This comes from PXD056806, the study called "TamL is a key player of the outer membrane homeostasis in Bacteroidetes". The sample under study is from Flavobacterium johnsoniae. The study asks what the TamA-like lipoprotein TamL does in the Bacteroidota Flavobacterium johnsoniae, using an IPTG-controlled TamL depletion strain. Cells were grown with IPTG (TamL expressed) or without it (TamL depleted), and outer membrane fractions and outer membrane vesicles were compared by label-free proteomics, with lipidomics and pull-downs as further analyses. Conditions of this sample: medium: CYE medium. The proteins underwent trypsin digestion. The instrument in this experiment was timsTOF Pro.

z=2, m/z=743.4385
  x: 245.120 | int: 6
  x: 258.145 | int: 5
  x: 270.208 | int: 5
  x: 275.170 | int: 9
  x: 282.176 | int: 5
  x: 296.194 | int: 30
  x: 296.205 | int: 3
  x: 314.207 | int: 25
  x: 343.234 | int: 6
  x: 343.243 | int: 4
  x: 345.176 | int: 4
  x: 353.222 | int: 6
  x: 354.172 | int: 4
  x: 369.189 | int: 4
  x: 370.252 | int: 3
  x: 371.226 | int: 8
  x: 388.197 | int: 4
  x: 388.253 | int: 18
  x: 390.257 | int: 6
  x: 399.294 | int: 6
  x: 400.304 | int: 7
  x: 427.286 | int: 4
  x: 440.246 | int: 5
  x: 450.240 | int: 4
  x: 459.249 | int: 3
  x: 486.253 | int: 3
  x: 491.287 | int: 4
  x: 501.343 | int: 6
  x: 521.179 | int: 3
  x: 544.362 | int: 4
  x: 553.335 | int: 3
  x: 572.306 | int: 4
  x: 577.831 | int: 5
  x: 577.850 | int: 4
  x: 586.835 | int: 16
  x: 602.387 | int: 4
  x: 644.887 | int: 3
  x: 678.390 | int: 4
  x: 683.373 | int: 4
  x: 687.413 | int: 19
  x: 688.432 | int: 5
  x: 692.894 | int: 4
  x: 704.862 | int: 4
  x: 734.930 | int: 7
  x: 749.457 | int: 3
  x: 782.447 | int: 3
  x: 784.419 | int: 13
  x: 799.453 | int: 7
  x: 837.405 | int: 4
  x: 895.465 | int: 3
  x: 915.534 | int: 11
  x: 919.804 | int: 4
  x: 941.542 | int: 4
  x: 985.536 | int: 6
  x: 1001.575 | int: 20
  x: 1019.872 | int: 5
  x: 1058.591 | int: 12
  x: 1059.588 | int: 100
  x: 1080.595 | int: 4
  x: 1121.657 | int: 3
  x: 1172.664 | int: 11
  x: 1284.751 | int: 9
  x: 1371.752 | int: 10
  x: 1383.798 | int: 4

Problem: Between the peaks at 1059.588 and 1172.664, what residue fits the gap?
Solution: The distance between the peaks is 113.076, which fits the residue mass of leucine or isoleucine (L/I), 113.084.

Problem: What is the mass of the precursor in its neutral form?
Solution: Take the m/z, subtract 1.00728, multiply what remains by 2, and you get 1484.862 Da.

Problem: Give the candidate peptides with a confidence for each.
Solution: {"ISLIGSN[Deamidated]LWIIQK": "90%"}

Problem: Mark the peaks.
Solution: y9 (1059.588); b3-H2O (296.194); b3 (314.207); y5 (687.413); y3 (388.253); y10++ (586.835); y10 (1172.664); y7 (915.534); y2 (275.170); y3-NH3 (371.226); b8 (799.453); parent-NH3++ (734.930); b9 (985.536); y4 (501.343); a4 (399.294); y2-NH3 (258.145); y10-H2O++ (577.831); b4 (427.286); y12-NH3++ (678.390); b10-H2O (1080.595); b6-H2O (553.335)